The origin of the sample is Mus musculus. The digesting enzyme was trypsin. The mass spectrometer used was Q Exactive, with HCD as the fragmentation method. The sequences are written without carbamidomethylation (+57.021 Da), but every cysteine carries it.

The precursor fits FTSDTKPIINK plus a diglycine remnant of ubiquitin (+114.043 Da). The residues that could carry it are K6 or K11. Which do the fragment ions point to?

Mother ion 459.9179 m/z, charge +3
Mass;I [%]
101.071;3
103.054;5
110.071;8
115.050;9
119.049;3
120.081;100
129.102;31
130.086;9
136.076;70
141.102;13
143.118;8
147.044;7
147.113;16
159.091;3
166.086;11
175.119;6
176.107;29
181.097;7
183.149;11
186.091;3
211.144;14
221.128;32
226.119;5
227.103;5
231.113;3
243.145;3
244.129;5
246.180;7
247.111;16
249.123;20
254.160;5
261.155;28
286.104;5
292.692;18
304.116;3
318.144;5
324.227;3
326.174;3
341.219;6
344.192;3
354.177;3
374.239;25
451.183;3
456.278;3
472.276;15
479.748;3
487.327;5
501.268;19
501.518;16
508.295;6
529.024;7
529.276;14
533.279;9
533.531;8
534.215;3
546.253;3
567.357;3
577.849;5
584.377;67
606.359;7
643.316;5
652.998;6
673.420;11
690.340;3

There is a fit between y5^2 at 292.692, y3 at 374.239 and y5 at 584.377 and K6, and none between y5^2 at 292.692, y3 at 374.239 and y5 at 584.377 and K11. site: K6 | peptide: FTSDTK(gg)PIINK.

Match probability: 99%
Assigned peaks: 147.113 (y1) | 261.155 (y2) | 374.239 (y3) | 487.327 (y4) | 584.377 (y5) | 292.692 (y5^2) | 249.123 (b2) | 451.183 (b4) | 129.102 (y1-H2O) | 130.086 (y1-NH3) | 243.145 (y2-H2O) | 244.129 (y2-NH3) | 231.113 (b2-H2O) | 318.144 (b3-H2O) | 534.215 (b5-H2O) | 221.128 (a2) | 183.149 (PI-CO internal) | 211.144 (PI internal) | 286.104 (TSD-H2O internal) | 304.116 (TSD internal) | 324.227 (PII internal) | 341.219 (IIN internal) | 344.192 (TK(gg) internal) | 546.253 (SDTK(gg) internal) | 120.081 (Imm-F)